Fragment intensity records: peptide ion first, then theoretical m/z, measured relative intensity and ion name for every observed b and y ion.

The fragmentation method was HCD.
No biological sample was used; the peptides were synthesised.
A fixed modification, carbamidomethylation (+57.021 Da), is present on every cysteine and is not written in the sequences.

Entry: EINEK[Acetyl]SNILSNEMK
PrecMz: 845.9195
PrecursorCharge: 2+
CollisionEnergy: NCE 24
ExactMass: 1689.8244
MZ: [147.11, 243.13, 278.15, 357.18, 486.22, 521.24, 608.27, 656.33, 707.35, 721.35, 724.86, 834.44, 948.48, 970.48, 1035.51, 1205.62, 1334.66, 1448.70]
relInt: [50, 60, 90, 50, 60, 150, 709, 160, 70, 599, 320, 180, 350, 170, 999, 460, 190, 160]
ion: ["y1", "b2", "y2", "b3", "b4", "y4", "y5", "b5", "b12^2", "y6", "y12^2", "y7", "y8", "b8", "y9", "y10", "y11", "y12"]

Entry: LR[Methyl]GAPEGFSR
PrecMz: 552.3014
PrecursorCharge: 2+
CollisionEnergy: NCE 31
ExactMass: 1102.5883
MZ: [175.12, 262.15, 284.21, 341.23, 346.67, 348.20, 412.27, 421.73, 465.25, 466.24, 495.76, 638.36, 692.34, 695.38, 763.37, 820.39, 842.45, 929.48]
relInt: [380, 20, 90, 20, 30, 30, 120, 50, 50, 609, 90, 569, 529, 340, 140, 999, 320, 220]
ion: ["y1", "y2", "b2", "b3", "y6^2", "b7^2", "b4", "b8^2", "b9^2", "y4", "y9^2", "b6", "y6", "b7", "y7", "y8", "b8", "b9"]

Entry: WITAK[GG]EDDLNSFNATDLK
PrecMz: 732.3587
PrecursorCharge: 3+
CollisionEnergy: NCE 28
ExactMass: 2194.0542
MZ: [147.11, 260.20, 300.17, 375.22, 401.22, 476.27, 547.31, 661.35, 714.39, 808.42, 843.44, 862.41, 895.45, 897.93, 948.45, 1004.99, 1009.49, 1073.49, 1122.58, 1186.57, 1237.61, 1352.63, 1481.68]
relInt: [190, 370, 460, 170, 110, 240, 240, 639, 90, 539, 60, 450, 939, 200, 999, 170, 729, 80, 150, 70, 140, 230, 220]
ion: ["y1", "y2", "b2", "y3", "b3", "y4", "y5", "y6", "b5", "y7", "b6", "y14^2", "y8", "y15^2", "y16^2", "y17^2", "y9", "b8", "y10", "b9", "y11", "y12", "y13"]

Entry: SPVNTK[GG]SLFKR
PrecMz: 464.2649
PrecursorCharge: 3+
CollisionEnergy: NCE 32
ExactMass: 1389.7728
MZ: [175.12, 185.09, 225.64, 282.19, 284.16, 303.21, 398.20, 446.77, 450.28, 497.30, 554.32, 563.37, 603.85, 650.40, 652.38, 892.54, 993.58, 1107.63]
relInt: [270, 340, 20, 40, 90, 140, 50, 160, 390, 420, 999, 240, 719, 749, 220, 170, 180, 90]
ion: ["y1", "b2", "y3^2", "y4^2", "b3", "y2", "b4", "y6^2", "y3", "y7^2", "y8^2", "y4", "y9^2", "y5", "y10^2", "y6", "y7", "y8"]

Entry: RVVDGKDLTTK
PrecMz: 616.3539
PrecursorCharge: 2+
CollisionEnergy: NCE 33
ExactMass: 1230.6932
MZ: [147.11, 248.16, 349.21, 355.25, 385.71, 442.25, 462.29, 470.27, 527.29, 543.30, 577.32, 655.39, 762.44, 770.42, 883.50, 976.53, 984.55, 1085.59]
relInt: [370, 689, 410, 70, 240, 100, 360, 999, 110, 110, 100, 210, 310, 999, 240, 60, 320, 90]
ion: ["y1", "y2", "y3", "b3", "b7^2", "b8^2", "y4", "b4", "b5", "b10^2", "y5", "b6", "y7", "b7", "b8", "y9", "b9", "b10"]

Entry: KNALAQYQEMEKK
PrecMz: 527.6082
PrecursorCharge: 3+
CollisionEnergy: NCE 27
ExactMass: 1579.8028
MZ: [147.11, 249.66, 275.21, 313.68, 314.18, 332.67, 395.22, 396.70, 404.25, 427.27, 459.25, 478.23, 498.30, 523.77, 535.29, 542.26, 577.78, 589.29, 626.36, 634.32, 653.81, 664.33, 669.84, 726.86, 789.43, 792.39, 955.46, 1046.53, 1083.51, 1154.55]
relInt: [270, 50, 460, 100, 260, 50, 80, 120, 140, 310, 90, 390, 410, 120, 350, 90, 390, 70, 979, 969, 50, 999, 669, 70, 310, 599, 430, 60, 60, 50]
ion: ["y1", "b5^2", "y2", "b6^2", "b3", "y5^2", "b7^2", "y6^2", "y3", "b4", "b8^2", "y7^2", "b5", "b9^2", "y4", "y8^2", "y9^2", "b10^2", "b6", "y10^2", "b11^2", "y5", "y11^2", "y12^2", "b7", "y6", "y7", "b9", "y8", "y9"]

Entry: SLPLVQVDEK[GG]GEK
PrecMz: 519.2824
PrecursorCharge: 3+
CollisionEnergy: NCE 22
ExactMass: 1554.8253
MZ: [201.12, 573.29, 629.84, 678.36, 819.38, 918.45, 1046.51]
relInt: [130, 20, 10, 999, 20, 10, 10]
ion: ["b2", "y9^2", "y10^2", "y11^2", "y6", "y7", "y8"]

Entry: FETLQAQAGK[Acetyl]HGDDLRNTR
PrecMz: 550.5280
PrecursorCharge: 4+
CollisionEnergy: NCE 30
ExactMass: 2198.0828
MZ: [175.12, 277.12, 330.20, 378.17, 387.71, 437.55, 445.23, 461.24, 473.74, 503.92, 527.60, 542.27, 570.29, 607.98, 619.31, 627.32, 641.66, 655.83, 659.39, 684.68, 691.35, 755.38, 774.42, 790.90, 854.93, 911.47]
relInt: [10, 559, 909, 170, 100, 20, 40, 80, 110, 70, 310, 240, 230, 230, 10, 60, 300, 500, 40, 60, 749, 480, 30, 999, 589, 50]
ion: ["y1", "b2", "y5^2", "b3", "y6^2", "b12^3", "y7^2", "y12^3", "y8^2", "y13^3", "y14^3", "y9^2", "y15^3", "y16^3", "b5", "y10^2", "y17^3", "y11^2", "y5", "y18^3", "y12^2", "y13^2", "y6", "y14^2", "y15^2", "y16^2"]

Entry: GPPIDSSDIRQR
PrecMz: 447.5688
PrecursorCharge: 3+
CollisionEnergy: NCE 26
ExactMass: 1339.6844
MZ: [155.08, 286.68, 431.23, 488.74, 545.29, 572.36, 593.81]
relInt: [80, 70, 70, 50, 70, 20, 999]
ion: ["b2", "y4^2", "y7^2", "y8^2", "y9^2", "y4", "y10^2"]

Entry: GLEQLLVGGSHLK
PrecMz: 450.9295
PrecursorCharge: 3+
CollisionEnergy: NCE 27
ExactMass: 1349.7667
MZ: [147.11, 171.11, 260.20, 299.67, 300.16, 349.20, 397.26, 405.75, 428.21, 462.29, 484.29, 526.32, 541.30, 590.84, 598.33, 654.38, 697.40, 810.48, 923.57]
relInt: [40, 310, 40, 160, 50, 180, 30, 60, 60, 60, 90, 40, 240, 140, 999, 70, 490, 170, 110]
ion: ["y1", "b2", "y2", "y6^2", "b3", "y7^2", "y3", "y8^2", "b4", "y9^2", "y4", "y10^2", "b5", "y11^2", "y6", "b6", "y7", "y8", "y9"]

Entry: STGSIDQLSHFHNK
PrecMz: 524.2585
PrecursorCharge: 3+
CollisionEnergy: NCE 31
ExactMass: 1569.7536
MZ: [131.08, 147.11, 189.09, 246.11, 261.16, 333.14, 341.67, 385.19, 398.21, 441.73, 505.76, 545.28, 563.28, 619.82, 663.33, 682.34, 691.84, 742.37, 769.37, 882.46, 1010.52, 1125.54]
relInt: [10, 40, 370, 30, 200, 10, 20, 30, 130, 20, 80, 130, 300, 190, 190, 120, 999, 60, 260, 140, 40, 120]
ion: ["y2^2", "y1", "b2", "b3", "y2", "b4", "y5^2", "y6^2", "y3", "y7^2", "y8^2", "y4", "y9^2", "y10^2", "y11^2", "y5", "y12^2", "y13^2", "y6", "y7", "y8", "y9"]

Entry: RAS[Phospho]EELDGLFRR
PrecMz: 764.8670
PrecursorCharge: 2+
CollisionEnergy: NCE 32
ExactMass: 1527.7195
MZ: [175.12, 228.15, 648.39, 766.31, 881.34, 1134.59]
relInt: [999, 140, 729, 90, 340, 60]
ion: ["y1", "b2", "y5", "b6", "b7", "y9"]

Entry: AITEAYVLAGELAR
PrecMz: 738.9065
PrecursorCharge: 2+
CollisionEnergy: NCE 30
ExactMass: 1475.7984
MZ: [185.13, 246.16, 286.18, 415.22, 496.28, 545.30, 616.34, 729.43, 748.39, 861.47, 1062.59, 1191.64, 1292.68]
relInt: [280, 110, 170, 190, 10, 30, 999, 20, 50, 20, 370, 140, 210]
ion: ["b2", "y2", "b3", "b4", "y9^2", "y5", "y6", "y7", "b7", "b8", "y10", "y11", "y12"]

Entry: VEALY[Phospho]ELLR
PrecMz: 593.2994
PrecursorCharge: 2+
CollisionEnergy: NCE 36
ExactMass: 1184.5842
MZ: [175.12, 229.12, 288.20, 300.16, 401.29, 443.73, 479.24, 530.33, 773.36, 886.44, 957.48, 1086.52]
relInt: [260, 569, 130, 180, 120, 240, 30, 210, 699, 380, 999, 110]
ion: ["y1", "b2", "y2", "b3", "y3", "y6^2", "y7^2", "y4", "y5", "y6", "y7", "y8"]